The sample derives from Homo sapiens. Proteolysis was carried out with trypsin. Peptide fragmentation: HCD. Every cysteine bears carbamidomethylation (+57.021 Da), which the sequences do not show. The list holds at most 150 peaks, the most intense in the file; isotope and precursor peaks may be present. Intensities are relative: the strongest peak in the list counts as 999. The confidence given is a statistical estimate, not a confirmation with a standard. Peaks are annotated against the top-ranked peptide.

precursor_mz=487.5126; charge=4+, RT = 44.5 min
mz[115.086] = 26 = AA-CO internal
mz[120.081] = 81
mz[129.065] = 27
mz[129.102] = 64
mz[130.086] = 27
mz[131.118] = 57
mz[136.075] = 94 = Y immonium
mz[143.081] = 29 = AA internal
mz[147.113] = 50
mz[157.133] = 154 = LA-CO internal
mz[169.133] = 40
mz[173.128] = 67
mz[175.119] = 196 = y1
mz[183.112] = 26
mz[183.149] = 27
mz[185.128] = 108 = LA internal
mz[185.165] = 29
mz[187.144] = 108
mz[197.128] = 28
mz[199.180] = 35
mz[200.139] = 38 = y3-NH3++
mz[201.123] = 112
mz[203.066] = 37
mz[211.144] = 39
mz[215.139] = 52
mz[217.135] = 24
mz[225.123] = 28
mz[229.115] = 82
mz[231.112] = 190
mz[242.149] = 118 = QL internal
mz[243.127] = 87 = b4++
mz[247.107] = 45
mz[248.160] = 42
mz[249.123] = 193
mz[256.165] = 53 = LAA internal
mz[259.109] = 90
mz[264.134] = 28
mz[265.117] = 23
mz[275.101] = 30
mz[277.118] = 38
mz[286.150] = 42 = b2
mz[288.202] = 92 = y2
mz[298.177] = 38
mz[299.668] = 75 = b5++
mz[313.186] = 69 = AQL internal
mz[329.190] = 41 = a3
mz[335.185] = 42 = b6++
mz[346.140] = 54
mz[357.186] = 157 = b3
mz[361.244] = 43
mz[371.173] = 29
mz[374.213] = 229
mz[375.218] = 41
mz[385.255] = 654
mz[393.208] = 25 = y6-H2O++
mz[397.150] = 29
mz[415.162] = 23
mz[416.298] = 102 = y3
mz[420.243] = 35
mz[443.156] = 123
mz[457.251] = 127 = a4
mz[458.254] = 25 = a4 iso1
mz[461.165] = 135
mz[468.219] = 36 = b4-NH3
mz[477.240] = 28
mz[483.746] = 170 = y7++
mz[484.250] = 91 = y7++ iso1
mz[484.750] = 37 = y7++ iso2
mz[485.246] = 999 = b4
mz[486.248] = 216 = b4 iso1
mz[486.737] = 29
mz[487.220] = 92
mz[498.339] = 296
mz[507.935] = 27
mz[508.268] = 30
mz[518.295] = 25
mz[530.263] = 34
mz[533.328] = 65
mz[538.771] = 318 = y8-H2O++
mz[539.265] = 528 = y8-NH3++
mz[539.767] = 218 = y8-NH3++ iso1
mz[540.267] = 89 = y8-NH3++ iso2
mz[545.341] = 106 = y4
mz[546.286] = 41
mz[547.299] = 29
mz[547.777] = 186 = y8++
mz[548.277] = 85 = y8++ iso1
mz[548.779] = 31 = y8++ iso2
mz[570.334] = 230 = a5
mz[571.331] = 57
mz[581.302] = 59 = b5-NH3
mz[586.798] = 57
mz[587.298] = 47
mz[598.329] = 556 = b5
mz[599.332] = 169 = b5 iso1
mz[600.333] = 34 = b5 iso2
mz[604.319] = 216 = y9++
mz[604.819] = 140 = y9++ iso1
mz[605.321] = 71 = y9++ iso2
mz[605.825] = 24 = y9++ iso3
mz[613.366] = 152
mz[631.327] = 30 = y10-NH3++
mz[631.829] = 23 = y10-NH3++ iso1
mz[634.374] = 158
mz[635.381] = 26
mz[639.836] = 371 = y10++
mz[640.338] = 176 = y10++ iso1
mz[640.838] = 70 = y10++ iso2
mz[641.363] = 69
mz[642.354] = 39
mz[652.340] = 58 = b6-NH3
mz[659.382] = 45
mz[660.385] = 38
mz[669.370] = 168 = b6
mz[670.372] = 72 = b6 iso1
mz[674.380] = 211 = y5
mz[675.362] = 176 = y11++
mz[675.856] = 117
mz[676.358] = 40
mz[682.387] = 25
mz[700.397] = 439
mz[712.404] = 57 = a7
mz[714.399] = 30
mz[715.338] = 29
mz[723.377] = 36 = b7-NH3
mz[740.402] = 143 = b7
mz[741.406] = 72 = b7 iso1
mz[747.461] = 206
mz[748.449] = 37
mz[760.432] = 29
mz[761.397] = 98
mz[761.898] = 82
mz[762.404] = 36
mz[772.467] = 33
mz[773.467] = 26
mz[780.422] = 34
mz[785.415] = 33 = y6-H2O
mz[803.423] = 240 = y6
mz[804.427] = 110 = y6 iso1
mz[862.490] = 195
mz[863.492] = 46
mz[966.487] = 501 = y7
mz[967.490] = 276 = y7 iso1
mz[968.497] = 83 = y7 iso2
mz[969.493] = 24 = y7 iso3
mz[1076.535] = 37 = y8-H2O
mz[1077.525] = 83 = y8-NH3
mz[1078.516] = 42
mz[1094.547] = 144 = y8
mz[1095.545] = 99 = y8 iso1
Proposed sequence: REAQLAALQYEEEKIR (prob. 0.99)
Elemental formula: C84H139N25O28; Matched intensity: 61%; Source protein: DISP complex protein LRCH3 (LRCH3, Q96II8); Protein's organism: Homo sapiens; Order not fixed by the main ion series: R1-E2